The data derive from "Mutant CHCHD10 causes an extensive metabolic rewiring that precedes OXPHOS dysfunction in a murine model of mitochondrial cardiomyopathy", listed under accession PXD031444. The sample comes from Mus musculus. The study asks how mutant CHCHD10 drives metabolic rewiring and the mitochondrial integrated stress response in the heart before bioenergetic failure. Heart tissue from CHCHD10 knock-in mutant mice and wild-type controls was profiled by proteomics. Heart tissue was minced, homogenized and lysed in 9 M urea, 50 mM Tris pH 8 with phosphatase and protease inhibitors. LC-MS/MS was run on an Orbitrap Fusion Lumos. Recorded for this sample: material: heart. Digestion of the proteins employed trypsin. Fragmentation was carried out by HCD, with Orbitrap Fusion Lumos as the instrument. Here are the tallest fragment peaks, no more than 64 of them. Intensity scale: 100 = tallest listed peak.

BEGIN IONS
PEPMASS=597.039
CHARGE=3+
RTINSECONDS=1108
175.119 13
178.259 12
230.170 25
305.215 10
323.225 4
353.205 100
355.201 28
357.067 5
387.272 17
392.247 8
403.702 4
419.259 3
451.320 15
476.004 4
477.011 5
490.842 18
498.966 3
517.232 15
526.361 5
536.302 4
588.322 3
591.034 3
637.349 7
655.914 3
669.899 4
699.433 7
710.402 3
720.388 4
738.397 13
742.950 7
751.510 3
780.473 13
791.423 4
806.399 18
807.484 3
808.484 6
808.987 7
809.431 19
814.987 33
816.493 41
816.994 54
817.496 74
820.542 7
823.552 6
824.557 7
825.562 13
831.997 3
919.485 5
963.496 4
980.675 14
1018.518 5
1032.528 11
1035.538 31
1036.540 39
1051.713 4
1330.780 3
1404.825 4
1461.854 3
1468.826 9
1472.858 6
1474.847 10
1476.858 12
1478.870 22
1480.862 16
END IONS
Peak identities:
451.320: y(1)
980.675: y(3)
490.842: y(3)++
1051.713: y(4)
526.361: y(4)++
655.914: y(7)++
699.433: y(8)++
392.247: b(1)
536.302: b(3)
637.349: b(4)
738.397: b(5)
809.431: b(6)
669.899: b(8)++
720.388: b(5)-H2O
791.423: b(6)-H2O
710.402: a(5)
591.034: prec-H2O+++
305.215: cleaved tag
Possible peptides:
1. [TMTpro]-SSGTTAPK[TMTpro]K[TMTpro]: 99%
Formula: C60[13C]21H140N14[15N]6O23
Monoisotopic mass: 1788.0927 Da
Explained intensity: 17%
Backbone bonds with an ion: 7 of 8
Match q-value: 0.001
Protein match: NADH dehydrogenase [ubiquinone] flavoprotein 1, mitochondrial (Ndufv1, Q91YT0)
Position in protein: 21-29
Species: Mus musculus